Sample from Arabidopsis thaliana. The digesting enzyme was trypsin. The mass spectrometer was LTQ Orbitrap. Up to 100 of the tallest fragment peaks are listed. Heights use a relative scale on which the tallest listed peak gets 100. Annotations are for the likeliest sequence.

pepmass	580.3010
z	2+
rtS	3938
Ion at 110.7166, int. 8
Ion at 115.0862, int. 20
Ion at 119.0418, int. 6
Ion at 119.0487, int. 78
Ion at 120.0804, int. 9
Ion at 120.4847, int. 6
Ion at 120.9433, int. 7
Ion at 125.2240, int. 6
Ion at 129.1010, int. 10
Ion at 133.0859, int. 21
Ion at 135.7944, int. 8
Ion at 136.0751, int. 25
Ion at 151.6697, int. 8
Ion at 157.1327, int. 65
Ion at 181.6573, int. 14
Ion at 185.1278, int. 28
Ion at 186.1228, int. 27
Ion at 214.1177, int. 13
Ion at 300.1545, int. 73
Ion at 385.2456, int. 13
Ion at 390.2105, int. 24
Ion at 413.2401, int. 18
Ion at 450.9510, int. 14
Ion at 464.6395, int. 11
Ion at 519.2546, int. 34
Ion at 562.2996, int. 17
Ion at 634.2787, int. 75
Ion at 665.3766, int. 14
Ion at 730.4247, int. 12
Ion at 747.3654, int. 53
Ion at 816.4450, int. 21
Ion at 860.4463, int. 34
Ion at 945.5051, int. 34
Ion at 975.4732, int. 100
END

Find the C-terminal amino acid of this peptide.
Arginine, R.

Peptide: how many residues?
The peptide has 11 residues.

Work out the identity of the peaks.
y4 (390.2105), y5 (519.2546), y6 (634.2787), y7 (747.3654), y8 (860.4463), y9 (975.4732), b2 (185.1278), b3 (300.1545), b4 (413.2401), a2 (157.1327), a4 (385.2456)

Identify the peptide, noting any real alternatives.
AIDLIDEAGSR, 0.99

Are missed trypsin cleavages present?
The peptide contains none.

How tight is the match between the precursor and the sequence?
Theory gives m/z 580.3013; the error is then -0.5 ppm.

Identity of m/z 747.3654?
Ion: y7. m/z: 747.3654. Corresponds to the last 7 residues (IDEAGSR), charge 1+.